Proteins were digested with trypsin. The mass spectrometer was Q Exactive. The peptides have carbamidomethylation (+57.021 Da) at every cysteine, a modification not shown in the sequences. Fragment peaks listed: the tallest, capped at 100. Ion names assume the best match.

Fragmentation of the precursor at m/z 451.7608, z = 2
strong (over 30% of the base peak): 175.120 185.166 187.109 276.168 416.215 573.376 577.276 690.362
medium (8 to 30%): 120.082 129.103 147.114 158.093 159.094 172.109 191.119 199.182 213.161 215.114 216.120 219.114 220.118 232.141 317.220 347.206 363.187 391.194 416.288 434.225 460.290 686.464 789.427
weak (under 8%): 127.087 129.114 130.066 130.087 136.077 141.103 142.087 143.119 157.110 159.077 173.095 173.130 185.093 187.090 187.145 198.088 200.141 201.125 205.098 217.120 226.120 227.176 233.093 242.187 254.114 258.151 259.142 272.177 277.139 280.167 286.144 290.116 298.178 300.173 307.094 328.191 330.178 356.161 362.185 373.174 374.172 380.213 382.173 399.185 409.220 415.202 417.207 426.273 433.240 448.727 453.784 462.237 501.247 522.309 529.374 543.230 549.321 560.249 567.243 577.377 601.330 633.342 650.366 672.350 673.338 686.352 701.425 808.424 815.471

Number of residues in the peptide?
Length: 7 residues.

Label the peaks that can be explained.
ion	m/z
y2	276.168
y5	690.362
a2	185.166
y1	175.120
y4	577.276
b2	213.161
y1-NH3	158.093
imm. W	159.094
y3	391.194
y6	789.427
y2-NH3	259.142
int. IW-CO	272.177
y4-NH3	560.249
int. IW	300.173
y3-NH3	374.172
int. IWD	415.202
imm. R	129.114
y5-NH3	673.338
y5-H2O	672.350
y1-H2O	157.110

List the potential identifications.
LVIWDTR (high, 99%)